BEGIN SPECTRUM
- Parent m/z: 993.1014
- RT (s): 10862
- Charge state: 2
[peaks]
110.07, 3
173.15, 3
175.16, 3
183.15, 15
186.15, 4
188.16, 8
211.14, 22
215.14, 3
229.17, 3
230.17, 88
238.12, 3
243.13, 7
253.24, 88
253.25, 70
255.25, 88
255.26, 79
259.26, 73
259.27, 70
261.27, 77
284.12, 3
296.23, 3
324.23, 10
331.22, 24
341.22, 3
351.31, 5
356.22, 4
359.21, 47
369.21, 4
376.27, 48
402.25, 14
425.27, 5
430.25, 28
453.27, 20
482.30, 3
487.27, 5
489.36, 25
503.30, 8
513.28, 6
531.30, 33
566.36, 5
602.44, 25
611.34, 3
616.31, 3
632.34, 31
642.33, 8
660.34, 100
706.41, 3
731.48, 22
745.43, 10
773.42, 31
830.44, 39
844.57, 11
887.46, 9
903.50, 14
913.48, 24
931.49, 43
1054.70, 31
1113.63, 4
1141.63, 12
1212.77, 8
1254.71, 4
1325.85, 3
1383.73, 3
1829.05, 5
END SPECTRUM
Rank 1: [TMT6plex]-EATEIGTPLIELLK[TMT6plex] - secure, 99%
PTMs: a TMT 6/10/11-plex tag on the N-terminus and a TMT 6/10/11-plex tag on K14
Chemical formula: C85[13C]8H159N17[15N]2O27
Calculated mass: 1984.1862 Da
Share of listed intensity explained: 57%
From protein: Small ribosomal subunit protein mS29 (MGAL_10B026327, A0A8B6FYB5)
Position in protein: 227-240
Species: Mytilus galloprovincialis
Order not shown by the fragments: P8-L9
Peaks accounted for: 183.15: int(PL-CO), 211.14: int(PL), 215.14: int(EI-CO), 230.17: intact tag, 243.13: int(EI), 324.23: int(PLI), 331.22: a1, 356.22: int(LIE), 359.21: b1, 369.21: int(IGTP), 376.27: y1, 402.25: a2, 425.27: int(TPLI), 430.25: b2, 453.27: int(PLIE), 489.36: y2, 503.30: a3, 513.28: b3-H2O, 531.30: b3, 566.36: int(PLIEL), 602.44: y3, 632.34: a4, 642.33: b4-H2O, 660.34: b4, 731.48: y4, 745.43: a5, 773.42: b5, 830.44: b6, 844.57: y5, 903.50: a7, 913.48: b7-H2O, 931.49: b7, 1054.70: y7, 1113.63: a9, 1141.63: b9, 1212.77: y9, 1254.71: b10, 1325.85: y10

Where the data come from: This sample is of Mytilus galloprovincialis origin. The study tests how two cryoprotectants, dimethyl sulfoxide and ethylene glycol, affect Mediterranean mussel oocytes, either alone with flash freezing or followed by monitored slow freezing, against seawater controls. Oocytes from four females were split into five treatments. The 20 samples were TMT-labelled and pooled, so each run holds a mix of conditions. The sample: material: oocytes; multiplexed conditions: seawater control, DMSO 1.5 M, ethylene glycol 1.5 M, each cryoprotectant with flash freezing or monitored slow freezing; fraction: 5. The proteins underwent trypsin digestion. MS/MS acquired on LTQ Orbitrap Elite.